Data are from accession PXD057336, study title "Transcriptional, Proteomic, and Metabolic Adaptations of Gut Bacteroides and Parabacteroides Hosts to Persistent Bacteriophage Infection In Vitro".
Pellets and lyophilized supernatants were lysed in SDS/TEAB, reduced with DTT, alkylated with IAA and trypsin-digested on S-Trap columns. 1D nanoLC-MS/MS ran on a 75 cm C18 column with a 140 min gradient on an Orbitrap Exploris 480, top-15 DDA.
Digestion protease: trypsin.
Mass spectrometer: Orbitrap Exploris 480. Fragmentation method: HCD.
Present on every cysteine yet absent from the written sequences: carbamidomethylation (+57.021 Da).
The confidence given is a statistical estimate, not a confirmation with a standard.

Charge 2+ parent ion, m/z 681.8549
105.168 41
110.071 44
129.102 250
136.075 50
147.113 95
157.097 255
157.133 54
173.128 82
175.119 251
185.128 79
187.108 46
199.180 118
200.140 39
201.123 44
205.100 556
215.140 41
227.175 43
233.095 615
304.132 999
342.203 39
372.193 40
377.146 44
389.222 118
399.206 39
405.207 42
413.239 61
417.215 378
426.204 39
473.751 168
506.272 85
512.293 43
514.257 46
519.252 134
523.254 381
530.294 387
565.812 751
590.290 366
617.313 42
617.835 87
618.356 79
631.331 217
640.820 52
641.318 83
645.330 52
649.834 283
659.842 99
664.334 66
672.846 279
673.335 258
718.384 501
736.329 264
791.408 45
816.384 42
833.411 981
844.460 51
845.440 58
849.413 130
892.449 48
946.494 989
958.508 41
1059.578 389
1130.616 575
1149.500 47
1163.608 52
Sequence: TMALLDKANTER
Certainty: almost certain
Modifications: none; Monoisotopic mass: 1361.6973 Da; Precursor error: -1.5 ppm; Bond coverage: 10 of 11; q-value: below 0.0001; Protein: Hydroxylamine reductase (hcp, A0A6N2UY24); Species: Bacteroides intestinalis; Order taken from the database: T10-E11
Fragment ions: 157.13 = AL-CO internal | 175.12 = y1 | 185.13 = AL internal | 199.18 = LL-CO internal | 200.14 = KA internal | 205.10 = a2 | 227.18 = LL internal | 233.10 = b2 | 304.13 = b3 | 342.20 = LLD internal | 389.22 = a4 | 399.21 = b4-H2O | 405.21 = y3 | 413.24 = ALLD internal | 417.22 = b4 | 473.75 = y8 2+ | 512.29 = b5-H2O | 519.25 = y4 | 530.29 = b5 | 565.81 = y10 2+ | 590.29 = y5 | 631.33 = y11 2+ | 645.33 = b6 | 672.85 = precursor-H2O 2+ | 718.38 = y6 | 816.38 = y7-NH3 | 833.41 = y7 | 844.46 = b8 | 946.49 = y8 | 958.51 = b9 | 1059.58 = y9 | 1130.62 = y10